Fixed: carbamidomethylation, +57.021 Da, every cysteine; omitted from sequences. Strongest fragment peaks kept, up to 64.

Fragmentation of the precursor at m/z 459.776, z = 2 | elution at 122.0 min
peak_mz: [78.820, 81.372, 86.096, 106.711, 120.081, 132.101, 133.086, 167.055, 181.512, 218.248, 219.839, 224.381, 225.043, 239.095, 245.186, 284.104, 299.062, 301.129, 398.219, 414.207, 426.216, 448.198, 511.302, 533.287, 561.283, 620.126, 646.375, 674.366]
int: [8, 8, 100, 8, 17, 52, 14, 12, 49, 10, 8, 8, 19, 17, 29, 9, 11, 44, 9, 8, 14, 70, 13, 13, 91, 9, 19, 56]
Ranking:
* YHFLILL 98%
Mods: none | Chemical formula: C48H71N9O9 | Theoretical neutral mass: 917.5375 Da | Bonds covered: 5 of 6 | Protein: FACT complex subunit SSRP1 (SSRP1, Q08945) | Location: 270-276 | Species: Homo sapiens | Neutral mass: 917.537 Da | Residues whose order the peaks leave open: Y1-H2
Fragment assignments: y1 (132.101); y2 (245.186); b2 (301.129); b3 (448.198); b4 (561.283); b5 (674.366); a4 (533.287); a5 (646.375); int HFL (398.219); int HFLI (511.302); immonium L/I (86.096); immonium F (120.081)

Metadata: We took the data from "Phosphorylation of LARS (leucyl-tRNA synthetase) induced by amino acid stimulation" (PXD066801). The sample comes from Homo sapiens. The study asks which post-translational modifications leucyl-tRNA synthetase (LARS) acquires when cells are stimulated with amino acids, linked to its lysosomal, mTORC1-activating role. FLAG-tagged LARS expressed in HEK293T cells was affinity-purified after 24 h amino acid starvation or after 1 h amino acid restimulation, and the LARS gel band was analysed for phosphorylation. The protein sample was treated with trypsin for digestion. Instrument | Orbitrap Eclipse.